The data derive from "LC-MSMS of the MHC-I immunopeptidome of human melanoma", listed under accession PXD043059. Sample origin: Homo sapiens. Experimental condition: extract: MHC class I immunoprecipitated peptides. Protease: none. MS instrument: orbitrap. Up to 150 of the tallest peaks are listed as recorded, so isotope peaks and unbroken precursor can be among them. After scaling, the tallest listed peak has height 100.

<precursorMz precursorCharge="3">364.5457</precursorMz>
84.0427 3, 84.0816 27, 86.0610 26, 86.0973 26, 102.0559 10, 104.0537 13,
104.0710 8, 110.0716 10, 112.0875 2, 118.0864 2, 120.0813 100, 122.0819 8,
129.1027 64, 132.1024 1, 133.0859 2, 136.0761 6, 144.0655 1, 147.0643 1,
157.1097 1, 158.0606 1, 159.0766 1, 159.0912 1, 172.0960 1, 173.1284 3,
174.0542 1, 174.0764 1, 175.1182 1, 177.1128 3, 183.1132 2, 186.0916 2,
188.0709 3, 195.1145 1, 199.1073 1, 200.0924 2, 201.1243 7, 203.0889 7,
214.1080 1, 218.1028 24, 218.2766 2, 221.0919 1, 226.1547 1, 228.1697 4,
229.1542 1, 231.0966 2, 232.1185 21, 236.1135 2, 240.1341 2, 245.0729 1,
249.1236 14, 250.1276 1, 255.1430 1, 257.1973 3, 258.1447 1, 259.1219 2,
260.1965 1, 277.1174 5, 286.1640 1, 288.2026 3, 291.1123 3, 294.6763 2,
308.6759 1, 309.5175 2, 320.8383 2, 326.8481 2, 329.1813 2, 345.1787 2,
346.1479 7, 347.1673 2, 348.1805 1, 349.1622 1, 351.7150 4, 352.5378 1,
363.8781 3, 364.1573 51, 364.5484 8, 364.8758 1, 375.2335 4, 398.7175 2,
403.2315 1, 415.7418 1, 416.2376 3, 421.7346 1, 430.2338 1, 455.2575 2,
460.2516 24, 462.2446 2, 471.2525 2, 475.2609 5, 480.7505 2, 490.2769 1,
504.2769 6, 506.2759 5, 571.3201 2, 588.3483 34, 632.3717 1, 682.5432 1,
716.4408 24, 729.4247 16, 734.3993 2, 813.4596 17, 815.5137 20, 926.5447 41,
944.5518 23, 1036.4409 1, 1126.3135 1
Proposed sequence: FEVKKGDRI
Assignment confidence: 0.99
PTMs: none | Molecular formula: C49H82N14O14 | Calculated monoisotopic mass: 1090.6135 Da | Intensity explained: 48% | Cleavages seen: 8 of 8 | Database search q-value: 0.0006 | Protein: Deoxyuridine 5'-triphosphate nucleotidohydrolase, mitochondrial (DUT, P33316) | Protein positions: 209-217 | Protein's organism: Homo sapiens | Precursor neutral mass: 1090.615 Da
Marked peaks: 132.1024 is y1 +I | 288.2026 is y2 +R | 403.2315 is y3 +D | 460.2516 is y4 +G | 588.3483 is y5 +K | 294.6763 is y5^2 | 716.4408 is y6 +K | 815.5137 is y7 +V | 944.5518 is y8 +E | 277.1174 is b2 +FE | 504.2769 is b4 +VK | 632.3717 is b5 +K | 571.3201 is y5-17 | 286.1640 is y5-17^2 | 926.5447 is y8-18 | 249.1236 is a2 | 228.1697 is internal VK | 257.1973 is internal KK | 84.0816 is K-17 immonium | 86.0973 is L/I immonium | 102.0559 is E immonium | 112.0875 is R-17 immonium | 120.0813 is F immonium | 250.1276 is a2 M+1